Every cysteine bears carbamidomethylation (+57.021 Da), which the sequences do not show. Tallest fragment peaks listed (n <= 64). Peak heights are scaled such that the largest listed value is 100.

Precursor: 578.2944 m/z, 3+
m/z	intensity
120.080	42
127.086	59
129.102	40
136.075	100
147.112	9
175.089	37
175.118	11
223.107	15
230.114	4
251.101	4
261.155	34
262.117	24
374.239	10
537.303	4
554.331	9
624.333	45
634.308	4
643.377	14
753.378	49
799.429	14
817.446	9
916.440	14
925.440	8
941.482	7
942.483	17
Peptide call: KVGSISASSYESYLNK
Confidence in the match: 0.99
Chemical formula: C76H121N19O27; Monoisotopic mass: 1731.8679 Da; Cleavages seen: 8 of 15; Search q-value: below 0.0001; Protein: Amino acid ABC transporter, periplasmic amino acid-binding protein (PP_0657, Q88Q41)
Identified fragments:
- y1-H2O, 129.10
- immonium Y, 136.08
- y1, 147.11
- int(SY-CO), 223.11
- int(SY), 251.10
- y2, 261.16
- y3, 374.24
- y4, 537.30
- b6-H2O, 554.33
- y5, 624.33
- b7, 643.38
- y6, 753.38
- b9-H2O, 799.43
- b9, 817.45
- y7, 916.44

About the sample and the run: The sample was sourced from Pseudomonas putida KT2440. Sample details: strain: PaW85 (KT2440 isogenic); material: whole cells; genotype: wild type; medium: M9 glucose + casamino acids; time: mid-log phase. Protein digestion was performed with trypsin. The measurements were made on LTQ Orbitrap XL.